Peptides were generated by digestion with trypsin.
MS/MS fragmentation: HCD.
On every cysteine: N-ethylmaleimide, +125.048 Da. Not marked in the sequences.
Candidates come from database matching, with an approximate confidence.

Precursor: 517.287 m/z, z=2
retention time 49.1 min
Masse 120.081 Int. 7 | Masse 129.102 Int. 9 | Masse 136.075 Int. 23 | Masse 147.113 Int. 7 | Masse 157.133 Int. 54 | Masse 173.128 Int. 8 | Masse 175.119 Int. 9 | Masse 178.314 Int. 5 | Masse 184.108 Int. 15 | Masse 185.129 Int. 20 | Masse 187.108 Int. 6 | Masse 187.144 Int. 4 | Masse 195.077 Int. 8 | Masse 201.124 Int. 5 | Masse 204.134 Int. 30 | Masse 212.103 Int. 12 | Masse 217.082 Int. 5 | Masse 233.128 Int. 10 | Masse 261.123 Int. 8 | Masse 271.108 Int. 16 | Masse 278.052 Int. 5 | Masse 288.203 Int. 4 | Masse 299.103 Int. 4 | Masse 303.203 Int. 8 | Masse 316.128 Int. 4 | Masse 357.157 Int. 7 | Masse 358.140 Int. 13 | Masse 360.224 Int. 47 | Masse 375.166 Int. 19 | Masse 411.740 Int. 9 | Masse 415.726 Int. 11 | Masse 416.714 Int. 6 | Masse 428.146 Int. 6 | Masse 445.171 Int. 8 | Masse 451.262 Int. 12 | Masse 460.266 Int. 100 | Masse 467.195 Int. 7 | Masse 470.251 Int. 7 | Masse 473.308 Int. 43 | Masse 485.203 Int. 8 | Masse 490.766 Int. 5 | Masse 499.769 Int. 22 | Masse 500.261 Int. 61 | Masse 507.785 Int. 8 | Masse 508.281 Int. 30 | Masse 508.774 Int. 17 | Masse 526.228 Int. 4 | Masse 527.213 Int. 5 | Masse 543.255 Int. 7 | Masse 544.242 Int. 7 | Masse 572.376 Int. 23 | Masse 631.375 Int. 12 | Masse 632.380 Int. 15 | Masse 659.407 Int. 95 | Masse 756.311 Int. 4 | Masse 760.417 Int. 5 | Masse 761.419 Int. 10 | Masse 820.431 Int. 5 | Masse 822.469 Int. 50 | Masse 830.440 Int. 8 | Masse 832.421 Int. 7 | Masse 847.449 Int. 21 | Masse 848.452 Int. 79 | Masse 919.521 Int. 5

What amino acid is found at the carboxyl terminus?
K = lysine.

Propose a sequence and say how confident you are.
NPYSVLGVGK
Reliability: very strong, 99%
Other possibilities: none

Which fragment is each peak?
y9^2 460.266, y7 659.407, y8 822.469, y4 360.224, y5 473.308, y2 204.134, parent-18^2 508.281, imm(Y) 136.075, y6 572.376, b3 375.166, parent-17^2 508.774, a2 184.108, b3-17 358.140, b2 212.103, y9-18^2 451.262, internal-PY-28 233.128, y8^2 411.740, y1-18 129.102, b8 830.440, b4-17 445.171, internal-PY 261.123, b2-17 195.077, y3 303.203, y1 147.113, b5-17 544.242, b3-18 357.157, b5-18 543.255, y2-17 187.108, y9 919.521

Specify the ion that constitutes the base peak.
m/z 460.266 is labelled y9^2, which refers to the last 9 residues (PYSVLGVGK), charge 2+.

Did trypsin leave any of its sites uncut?
Zero.

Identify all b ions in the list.
b2, b3 and b8.